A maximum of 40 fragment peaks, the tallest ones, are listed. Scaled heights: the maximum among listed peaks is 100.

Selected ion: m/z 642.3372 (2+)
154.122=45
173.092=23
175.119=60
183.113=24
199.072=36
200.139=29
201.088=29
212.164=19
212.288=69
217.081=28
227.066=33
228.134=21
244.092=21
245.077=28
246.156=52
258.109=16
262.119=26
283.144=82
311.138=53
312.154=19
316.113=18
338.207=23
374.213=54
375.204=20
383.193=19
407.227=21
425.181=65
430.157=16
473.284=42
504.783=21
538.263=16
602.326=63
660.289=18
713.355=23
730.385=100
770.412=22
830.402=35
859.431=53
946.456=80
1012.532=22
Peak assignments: 175.119: y1 +R, 246.156: y2 +A, 374.213: y3 +Q, 473.284: y4 +V, 602.326: y5 +E, 730.385: y6 +Q, 859.431: y7 +E, 946.456: y8 +S, 338.207: b3 +[Gln->pyro-Glu]-QLL, 713.355: y6-NH3, 407.227: b4-H2O
Rank 1: [Gln->pyro-Glu]-QLLSEQEVQAR
Confidence: 99%
PTMs: cyclisation to pyroglutamate on the N-terminus; Intensity explained: 39%; Organism: Chlamydomonas reinhardtii; Neutral mass: 1282.660 Da; Order not shown by the fragments: Q1-L3

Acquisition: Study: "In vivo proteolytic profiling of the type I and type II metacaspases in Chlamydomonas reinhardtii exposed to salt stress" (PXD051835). Organism(s): Chlamydomonas reinhardtii. Recorded for this sample: material: cells; extract: N-terminal peptides enriched by strong cation exchange; mix: wild type (light label) and metacaspase mutant (heavy label). For digestion, trypsin was used. Instrument: Q Exactive HF; fragmentation: HCD.